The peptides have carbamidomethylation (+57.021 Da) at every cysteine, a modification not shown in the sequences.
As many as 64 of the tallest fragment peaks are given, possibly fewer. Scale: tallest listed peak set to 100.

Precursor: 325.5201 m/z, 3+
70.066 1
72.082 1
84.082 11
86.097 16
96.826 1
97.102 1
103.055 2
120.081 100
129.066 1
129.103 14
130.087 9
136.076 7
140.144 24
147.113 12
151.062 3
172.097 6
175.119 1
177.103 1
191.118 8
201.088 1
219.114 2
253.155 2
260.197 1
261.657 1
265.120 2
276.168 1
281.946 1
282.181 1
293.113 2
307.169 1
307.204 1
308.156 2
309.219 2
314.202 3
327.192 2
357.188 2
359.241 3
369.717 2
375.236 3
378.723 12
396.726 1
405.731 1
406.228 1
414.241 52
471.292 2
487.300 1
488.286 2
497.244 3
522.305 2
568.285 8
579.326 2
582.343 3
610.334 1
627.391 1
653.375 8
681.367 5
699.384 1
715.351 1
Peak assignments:
- Imm-P, 70.066
- Imm-K-NH3, 84.082
- Imm-L/I, 86.097
- Imm-F, 120.081
- y1-H2O, 129.103
- y1-NH3, 130.087
- y1, 147.113
- a2, 191.118
- internal AE, 201.088
- b2, 219.114
- y2, 260.197
- y5^2, 314.202
- internal AER, 357.188
- y6-H2O^2, 369.717
- y6^2, 378.723
- y7-NH3^2, 405.731
- y7^2, 414.241
- y4, 471.292
- internal ERPN, 497.244
- y5, 627.391
- b6, 715.351
Possible identities:
  FAERPNIK | 0.99
Theoretical neutral mass: 973.5345 Da | Matched intensity: 70% | Cleavages seen: 6 of 7 | Protein match: Glutathione S-transferase P (gst-1, P10299) | Protein positions: 182-189 | Species: Caenorhabditis elegans

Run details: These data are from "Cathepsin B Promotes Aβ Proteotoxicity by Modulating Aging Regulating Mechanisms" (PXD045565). The sample was taken from Caenorhabditis elegans. The sample: material: whole worm protein extract; extract: anti-Cy5 immunoprecipitation of probe-labelled proteins, gel band 20-70 kDa. The proteins underwent trypsin digestion. The mass spectrometer used was Q Exactive, with HCD as the fragmentation method.